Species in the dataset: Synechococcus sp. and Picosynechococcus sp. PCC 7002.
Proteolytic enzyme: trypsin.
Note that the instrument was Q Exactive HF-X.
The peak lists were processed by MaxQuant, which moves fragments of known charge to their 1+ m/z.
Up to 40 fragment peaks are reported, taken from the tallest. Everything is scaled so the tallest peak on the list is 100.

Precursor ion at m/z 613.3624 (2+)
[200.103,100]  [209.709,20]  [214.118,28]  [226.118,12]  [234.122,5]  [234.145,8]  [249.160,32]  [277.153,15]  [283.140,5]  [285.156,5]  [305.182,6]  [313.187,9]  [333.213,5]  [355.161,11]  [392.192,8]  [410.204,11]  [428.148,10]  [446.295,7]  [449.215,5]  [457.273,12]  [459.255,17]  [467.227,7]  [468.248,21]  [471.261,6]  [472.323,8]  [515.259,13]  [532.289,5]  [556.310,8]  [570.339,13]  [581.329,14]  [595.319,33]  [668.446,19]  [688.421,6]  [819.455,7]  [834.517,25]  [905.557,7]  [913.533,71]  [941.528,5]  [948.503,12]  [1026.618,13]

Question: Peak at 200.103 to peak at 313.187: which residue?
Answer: For a gap of 113.084, the match is leucine or isoleucine (L/I), with residue mass 113.084.

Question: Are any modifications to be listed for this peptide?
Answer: None.

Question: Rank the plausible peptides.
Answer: AQLPQEIIVSK, probability 99%

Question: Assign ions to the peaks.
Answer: 200.103 b2, 234.145 y2, 313.187 b3, 333.213 y3, 355.161 PQE internal, 446.295 y4, 457.273 y8(2+), 468.248 LPQE internal, 581.329 PQEII internal, 688.421 y6, 913.533 y8, 1026.618 y9